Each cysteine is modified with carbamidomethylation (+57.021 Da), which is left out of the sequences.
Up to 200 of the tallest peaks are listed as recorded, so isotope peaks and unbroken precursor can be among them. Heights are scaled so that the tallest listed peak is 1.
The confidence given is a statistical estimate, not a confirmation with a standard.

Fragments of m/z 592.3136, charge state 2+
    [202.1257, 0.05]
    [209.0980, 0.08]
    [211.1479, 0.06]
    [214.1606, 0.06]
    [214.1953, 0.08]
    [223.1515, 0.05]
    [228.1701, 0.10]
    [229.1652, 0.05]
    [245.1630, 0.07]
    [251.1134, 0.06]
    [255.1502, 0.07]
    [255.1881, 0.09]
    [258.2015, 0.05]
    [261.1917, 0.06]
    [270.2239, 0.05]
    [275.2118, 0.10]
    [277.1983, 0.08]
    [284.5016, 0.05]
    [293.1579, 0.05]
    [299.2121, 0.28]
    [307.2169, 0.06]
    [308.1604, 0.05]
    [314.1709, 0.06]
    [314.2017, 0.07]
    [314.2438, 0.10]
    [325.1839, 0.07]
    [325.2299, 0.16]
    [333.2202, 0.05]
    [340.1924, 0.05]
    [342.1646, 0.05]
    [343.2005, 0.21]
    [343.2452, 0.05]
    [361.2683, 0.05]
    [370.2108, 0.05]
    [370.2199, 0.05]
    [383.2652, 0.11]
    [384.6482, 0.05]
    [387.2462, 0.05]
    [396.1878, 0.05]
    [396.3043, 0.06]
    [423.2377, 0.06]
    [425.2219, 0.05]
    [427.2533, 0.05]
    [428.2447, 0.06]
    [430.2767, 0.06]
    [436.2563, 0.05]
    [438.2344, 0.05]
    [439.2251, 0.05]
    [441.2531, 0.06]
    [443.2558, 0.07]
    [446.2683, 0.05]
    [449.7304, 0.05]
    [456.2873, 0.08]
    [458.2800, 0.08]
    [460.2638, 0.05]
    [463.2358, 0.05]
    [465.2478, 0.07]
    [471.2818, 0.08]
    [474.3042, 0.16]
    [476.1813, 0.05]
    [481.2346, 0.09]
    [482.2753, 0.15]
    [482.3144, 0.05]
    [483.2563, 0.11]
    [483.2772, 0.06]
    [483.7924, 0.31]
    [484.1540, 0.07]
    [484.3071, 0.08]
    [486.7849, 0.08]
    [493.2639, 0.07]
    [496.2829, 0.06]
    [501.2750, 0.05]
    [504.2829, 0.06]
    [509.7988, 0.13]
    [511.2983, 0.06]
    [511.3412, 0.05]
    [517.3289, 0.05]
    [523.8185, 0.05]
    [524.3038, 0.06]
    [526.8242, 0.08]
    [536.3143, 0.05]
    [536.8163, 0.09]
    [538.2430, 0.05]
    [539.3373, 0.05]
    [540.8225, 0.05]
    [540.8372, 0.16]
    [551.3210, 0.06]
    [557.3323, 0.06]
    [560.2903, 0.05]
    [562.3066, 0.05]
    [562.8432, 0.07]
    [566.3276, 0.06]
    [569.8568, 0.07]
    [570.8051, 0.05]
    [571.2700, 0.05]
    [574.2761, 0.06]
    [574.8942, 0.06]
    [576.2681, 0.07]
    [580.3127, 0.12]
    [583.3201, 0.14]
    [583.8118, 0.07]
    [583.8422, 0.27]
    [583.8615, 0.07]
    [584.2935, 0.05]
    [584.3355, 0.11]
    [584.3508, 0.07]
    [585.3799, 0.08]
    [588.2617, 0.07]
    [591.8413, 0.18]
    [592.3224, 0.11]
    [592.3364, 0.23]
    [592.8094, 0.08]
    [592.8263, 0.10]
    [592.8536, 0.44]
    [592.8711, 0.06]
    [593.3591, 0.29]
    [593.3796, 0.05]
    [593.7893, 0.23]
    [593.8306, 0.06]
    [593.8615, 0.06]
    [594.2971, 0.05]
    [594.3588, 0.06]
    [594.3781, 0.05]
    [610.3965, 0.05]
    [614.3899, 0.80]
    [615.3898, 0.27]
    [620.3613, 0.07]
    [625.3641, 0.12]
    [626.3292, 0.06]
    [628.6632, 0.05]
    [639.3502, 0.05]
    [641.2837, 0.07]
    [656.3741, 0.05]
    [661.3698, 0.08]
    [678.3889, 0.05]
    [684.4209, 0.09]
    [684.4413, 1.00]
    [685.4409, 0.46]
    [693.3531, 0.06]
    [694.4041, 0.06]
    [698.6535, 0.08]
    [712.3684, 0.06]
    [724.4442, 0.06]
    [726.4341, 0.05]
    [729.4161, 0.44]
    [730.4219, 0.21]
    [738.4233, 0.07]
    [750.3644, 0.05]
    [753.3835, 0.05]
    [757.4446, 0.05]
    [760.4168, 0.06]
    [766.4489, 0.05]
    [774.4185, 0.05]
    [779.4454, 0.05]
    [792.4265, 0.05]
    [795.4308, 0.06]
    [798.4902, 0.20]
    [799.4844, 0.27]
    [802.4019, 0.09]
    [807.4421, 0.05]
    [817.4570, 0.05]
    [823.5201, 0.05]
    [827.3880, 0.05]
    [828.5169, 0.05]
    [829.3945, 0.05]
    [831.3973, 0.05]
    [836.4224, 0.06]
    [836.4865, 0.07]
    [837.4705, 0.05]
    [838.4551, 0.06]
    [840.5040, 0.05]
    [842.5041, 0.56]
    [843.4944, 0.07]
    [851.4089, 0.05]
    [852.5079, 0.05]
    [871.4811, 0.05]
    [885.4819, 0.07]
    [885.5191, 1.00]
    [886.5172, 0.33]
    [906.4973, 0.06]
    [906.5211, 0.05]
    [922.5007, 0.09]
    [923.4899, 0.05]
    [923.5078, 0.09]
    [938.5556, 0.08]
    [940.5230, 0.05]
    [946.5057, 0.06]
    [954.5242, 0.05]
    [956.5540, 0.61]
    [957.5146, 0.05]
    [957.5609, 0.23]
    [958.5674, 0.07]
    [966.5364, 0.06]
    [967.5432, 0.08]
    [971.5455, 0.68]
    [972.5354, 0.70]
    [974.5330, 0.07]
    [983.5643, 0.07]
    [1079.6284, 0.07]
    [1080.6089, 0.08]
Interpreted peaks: 275.2118 [y2], 885.5191 [y7], 443.2558 [y7^2+], 972.5354 [y8], 584.2935 [b5], 954.5242 [y8-18], 583.3201 [precursor-18^2+], 583.8118 [precursor-17^2+], 592.3224 [precursor^2+], 592.8263 [precursor^2+ M+1], 886.5172 [y7 M+1]
Peptide: NPSWVNNPKK
Confidence in the match: moderate
Neutral mass: 1182.613 Da

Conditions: The biological source of the sample is Saccharomyces cerevisiae. Vacuoles isolated from stationary-phase yeast cells; label-free LC-MS/MS acquired on Orbitrap Eclipse and timsTOF Pro for cross-validation. Conditions of this sample: strain: BY4741; material: isolated vacuoles; genotype: wild type; time: stationary phase. Proteins were digested with trypsin.